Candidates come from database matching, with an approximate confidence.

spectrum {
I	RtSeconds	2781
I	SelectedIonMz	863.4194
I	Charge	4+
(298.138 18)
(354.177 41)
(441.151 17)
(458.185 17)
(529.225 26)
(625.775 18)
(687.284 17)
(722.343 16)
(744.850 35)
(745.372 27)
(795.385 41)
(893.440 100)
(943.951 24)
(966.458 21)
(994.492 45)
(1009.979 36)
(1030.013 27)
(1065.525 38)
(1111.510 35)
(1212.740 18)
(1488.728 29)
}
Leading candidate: AQEEAPQQPEAAAAATTPVTPVGHGHLEANSNEK (confidence 60%) or another sequence or form (confidence 40%)
Neutral mass: 3449.648 Da
Peak labels: int(EAP) = 298.14, int(PQQ) = 354.18, b4 = 458.19, b5 = 529.23, y14^2 = 744.85, y15^2 = 795.39, y17^2 = 893.44, y19^2 = 994.49, y20^2 = 1030.01, y21^2 = 1065.53, y14 = 1488.73

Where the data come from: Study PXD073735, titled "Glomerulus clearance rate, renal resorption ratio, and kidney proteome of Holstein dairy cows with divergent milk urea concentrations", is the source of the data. Species: Bos taurus. Sample conditions: strain: German Holstein; material: kidney cortex and medulla; medium: total mixed ration, 15% crude protein. The protein sample was treated with trypsin for digestion. Measured on Q Exactive HF.